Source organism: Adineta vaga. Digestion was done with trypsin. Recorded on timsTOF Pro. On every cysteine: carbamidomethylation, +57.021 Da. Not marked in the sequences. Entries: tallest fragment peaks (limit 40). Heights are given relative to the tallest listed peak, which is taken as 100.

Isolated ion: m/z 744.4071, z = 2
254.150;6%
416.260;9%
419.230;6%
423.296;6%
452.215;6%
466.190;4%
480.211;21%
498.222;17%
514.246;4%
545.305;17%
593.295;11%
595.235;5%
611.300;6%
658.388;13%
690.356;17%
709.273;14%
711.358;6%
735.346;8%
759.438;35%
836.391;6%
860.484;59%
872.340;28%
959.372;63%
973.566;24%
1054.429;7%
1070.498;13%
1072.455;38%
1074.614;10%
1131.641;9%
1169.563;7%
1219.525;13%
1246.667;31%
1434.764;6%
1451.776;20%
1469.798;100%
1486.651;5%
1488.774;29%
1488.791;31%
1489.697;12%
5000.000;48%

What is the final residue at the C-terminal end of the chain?
Arginine, i.e. R.

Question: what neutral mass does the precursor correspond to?
That works out to 1486.800 Da: (m/z − 1.00728) × 2.

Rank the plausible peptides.
QIDGTLTTLEIQR (prob. 99%)

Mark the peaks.
m/z 416.26: y_3
m/z 498.22: b_5-NH3
m/z 545.31: y_4
m/z 611.30: b_6-NH3
m/z 658.39: y_5
m/z 711.36: b_7-H2O
m/z 759.44: y_6
m/z 860.48: y_7
m/z 973.57: y_8
m/z 1074.61: y_9
m/z 1131.64: y_10
m/z 1246.67: y_11

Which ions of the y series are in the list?
y3, y4, y5, y6, y7, y8, y9, y10 and y11.

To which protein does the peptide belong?
NAD(P)(+)--arginine ADP-ribosyltransferase (JYZ213_LOCUS1727, A0A813NTU0, Adineta steineri), residues 312 to 324; the same sequence is also encoded elsewhere (other genes: 7).